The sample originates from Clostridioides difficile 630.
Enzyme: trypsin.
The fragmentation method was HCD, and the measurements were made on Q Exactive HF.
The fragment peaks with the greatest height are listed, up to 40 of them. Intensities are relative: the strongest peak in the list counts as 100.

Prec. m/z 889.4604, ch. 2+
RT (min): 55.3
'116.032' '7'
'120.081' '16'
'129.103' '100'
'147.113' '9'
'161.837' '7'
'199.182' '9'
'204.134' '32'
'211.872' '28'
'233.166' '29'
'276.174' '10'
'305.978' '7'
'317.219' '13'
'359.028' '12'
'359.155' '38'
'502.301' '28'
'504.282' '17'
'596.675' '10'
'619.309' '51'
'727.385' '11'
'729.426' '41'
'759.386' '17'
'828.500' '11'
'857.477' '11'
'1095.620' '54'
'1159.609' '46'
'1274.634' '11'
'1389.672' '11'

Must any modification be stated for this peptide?
Yep: oxidation on M8.

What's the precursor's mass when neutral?
1776.906 Da, calculated as (m/z − 1.00728) × 2.

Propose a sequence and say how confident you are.
LFKDDPSM(ox)VGGIGQIGK (99%)

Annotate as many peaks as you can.
120.08 imm(F)
129.10 y1-18
147.11 y1
204.13 y2
233.17 a2
317.22 y3
359.16 internal KDD
502.30 y5
504.28 b4
619.31 b5
727.39 y15-64^2
729.43 y8
759.39 y15^2
828.50 y9
1095.62 y12-64
1159.61 y12
1274.63 y13
1389.67 y14

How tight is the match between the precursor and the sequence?
Taking 889.4613 as the calculated m/z, the error equals -1.0 ppm.

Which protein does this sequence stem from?
Acetyl-coenzyme A carboxylase carboxyl transferase subunit alpha (accA, Q187P7), residues 88 to 104.

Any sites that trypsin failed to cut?
1; cleavage was missed after K3.

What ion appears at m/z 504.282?
The peak at m/z 504.282 is assigned to b4, which represents the first 4 residues (LFKD), charge 1+.